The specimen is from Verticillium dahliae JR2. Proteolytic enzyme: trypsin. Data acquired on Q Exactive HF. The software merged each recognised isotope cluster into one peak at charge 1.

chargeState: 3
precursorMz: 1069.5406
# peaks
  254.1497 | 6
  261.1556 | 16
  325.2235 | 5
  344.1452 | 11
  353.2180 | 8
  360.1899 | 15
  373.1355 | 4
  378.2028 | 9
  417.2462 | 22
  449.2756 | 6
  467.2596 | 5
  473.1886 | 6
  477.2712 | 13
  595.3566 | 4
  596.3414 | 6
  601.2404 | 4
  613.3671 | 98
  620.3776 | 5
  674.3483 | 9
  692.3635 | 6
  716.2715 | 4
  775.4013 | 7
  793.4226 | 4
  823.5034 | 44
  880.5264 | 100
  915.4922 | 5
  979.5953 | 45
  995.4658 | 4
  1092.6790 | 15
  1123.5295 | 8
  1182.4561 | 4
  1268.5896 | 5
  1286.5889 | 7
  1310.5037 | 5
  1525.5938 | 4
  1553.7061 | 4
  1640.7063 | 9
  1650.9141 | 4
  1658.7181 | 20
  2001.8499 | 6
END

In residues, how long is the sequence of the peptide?
The peptide is 30 residues long.

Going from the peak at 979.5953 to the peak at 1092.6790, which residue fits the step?
The spacing comes out at 113.0837. That corresponds to leucine or isoleucine (L/I), residue mass 113.0841.

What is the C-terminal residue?
Lysine, symbol K.

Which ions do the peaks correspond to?
- 254.1497: int. VGP
- 261.1556: y2
- 344.1452: int. LDD
- 353.2180: int. PVGV
- 360.1899: b3-H2O
- 373.1355: int. DQE
- 378.2028: b3
- 417.2462: y4
- 449.2756: a4
- 467.2596: int. PVGVN
- 473.1886: int. ELDD
- 477.2712: b4
- 596.3414: y6-NH3
- 613.3671: y6
- 674.3483: b7-H2O
- 692.3635: b7
- 775.4013: b8-H2O
- 823.5034: y8
- 880.5264: y9
- 979.5953: y10
- 995.4658: b10
- 1092.6790: y11
- 1123.5295: b11
- 1268.5896: b12-H2O
- 1286.5889: b12
- 1640.7063: b15-H2O
- 1658.7181: b15
- 2001.8499: b18

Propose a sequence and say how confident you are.
LTYVGSATSDQYDQELDDLLVGPIPVGVNK
Confidence in the match: 99%